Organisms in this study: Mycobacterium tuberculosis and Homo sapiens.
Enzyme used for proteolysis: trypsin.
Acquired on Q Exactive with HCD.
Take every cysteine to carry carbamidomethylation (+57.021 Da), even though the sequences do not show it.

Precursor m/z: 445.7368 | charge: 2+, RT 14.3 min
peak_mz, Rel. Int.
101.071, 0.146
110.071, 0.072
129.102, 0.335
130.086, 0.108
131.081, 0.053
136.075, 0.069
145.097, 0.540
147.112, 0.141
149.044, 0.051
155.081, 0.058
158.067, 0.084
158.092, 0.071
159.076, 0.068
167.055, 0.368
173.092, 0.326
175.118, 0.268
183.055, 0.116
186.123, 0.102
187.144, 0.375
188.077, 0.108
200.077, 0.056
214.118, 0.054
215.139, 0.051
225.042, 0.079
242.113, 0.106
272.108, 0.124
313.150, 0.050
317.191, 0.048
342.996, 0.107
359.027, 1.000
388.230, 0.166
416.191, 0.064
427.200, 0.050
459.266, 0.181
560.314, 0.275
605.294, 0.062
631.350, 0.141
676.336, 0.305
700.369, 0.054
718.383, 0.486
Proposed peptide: TASATAAAAR [near certain, 99%]
Modified residues: none; Calculated mass: 889.4617 Da; Cleavages seen: 7 of 9; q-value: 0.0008; Species: Homo sapiens; Peptide ends: one end was not made by the enzyme; Order not fixed by the main ion series: T1-A2
Fragment annotation: 145.097 -> a2, 718.383 -> y8, 173.092 -> b2, 560.314 -> y6, 175.118 -> y1, 459.266 -> y5, 388.230 -> y4, 631.350 -> y7, 242.113 -> b3-18, 158.092 -> y1-17, 159.076 -> int. AS, 155.081 -> b2-18, 214.118 -> int. AAA, 700.369 -> y8-18, 131.081 -> int. AS-28, 313.150 -> b4-18, 317.191 -> y3